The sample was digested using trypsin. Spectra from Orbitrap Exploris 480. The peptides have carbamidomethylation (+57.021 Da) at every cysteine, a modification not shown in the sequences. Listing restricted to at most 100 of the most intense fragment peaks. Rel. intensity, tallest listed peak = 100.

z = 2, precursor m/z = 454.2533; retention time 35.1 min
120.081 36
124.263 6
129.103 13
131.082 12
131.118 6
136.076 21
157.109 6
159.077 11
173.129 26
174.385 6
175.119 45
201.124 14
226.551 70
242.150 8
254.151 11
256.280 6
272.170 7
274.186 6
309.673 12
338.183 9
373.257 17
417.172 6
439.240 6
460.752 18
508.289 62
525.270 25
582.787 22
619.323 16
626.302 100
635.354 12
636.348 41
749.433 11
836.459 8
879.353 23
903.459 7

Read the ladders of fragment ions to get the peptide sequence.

A neutral mass of 906.492 Da follows from the precursor at m/z 454.2533 with charge 2+.

For the y series, read from the C-terminus and start from water plus a proton (19.018):
y1 175.119: +156.101 = R
y2 338.183: +163.064 = Y
y4 508.289: +170.106 = a gap that fits A + V, or G + L/I (order open)
y5 636.348: +128.059 = Q
y6 749.433: +113.085 = L/I
y7 836.459: +87.026 = S
Subtracting the last y ion from MH+: 71.04 = A

Combined: ASLQ{170.106}YR. These steps give only the mass of each gap. L stands for leucine or isoleucine, which have the same mass.

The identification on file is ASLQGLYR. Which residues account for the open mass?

Gap 170.106 -> GL (170.106)
The peptide's calculated mass is 906.492 Da.

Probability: 99%
Peak identities:
508.289,y4
175.119,y1
636.348,y5
136.076,immonium Y
619.323,y5-NH3
131.082,a2
254.151,b3-H2O
749.433,y6
159.077,b2
338.183,y2
836.459,y7
157.109,y1-H2O